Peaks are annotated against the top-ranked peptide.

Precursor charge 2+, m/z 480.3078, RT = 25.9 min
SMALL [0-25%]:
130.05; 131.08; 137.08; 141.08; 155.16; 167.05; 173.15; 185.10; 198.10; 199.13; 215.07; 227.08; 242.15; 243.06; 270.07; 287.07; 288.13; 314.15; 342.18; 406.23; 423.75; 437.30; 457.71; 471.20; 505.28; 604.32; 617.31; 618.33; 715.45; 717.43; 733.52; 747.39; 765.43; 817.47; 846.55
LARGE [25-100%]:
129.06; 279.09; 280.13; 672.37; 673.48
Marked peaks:
| m/z | ion |
|---|---|
| 137.08 | y1-H2O |
| 155.16 | y1 |
| 199.13 | a2 |
| 227.08 | b2 |
| 270.07 | y2 |
| 406.23 | y3 |
| 423.75 | y7(2+) |
| 437.30 | b4-H2O |
| 471.20 | prec-H2O(2+) |
| 505.28 | y4 |
| 604.32 | y5 |
| 672.37 | b6-H2O |
| 673.48 | b6-NH3 |
| 715.45 | y6-H2O |
| 733.52 | y6 |
| 846.55 | y7 |
Candidate: ILEVVK(+8)DK(+8)
Match probability: 0.99
Chemical formula: C31[13C]12H78N6[15N]4O13
Bonds covered: 7 of 7
Protein's organism: Homo sapiens
Residues the ladder does not order: none

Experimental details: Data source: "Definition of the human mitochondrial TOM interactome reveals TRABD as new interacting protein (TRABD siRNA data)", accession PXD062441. Organism(s): Homo sapiens. Cleavage enzyme: trypsin. Acquisition: HCD on Orbitrap Ascend. Expect fragment mass errors of up to 0.5 m/z.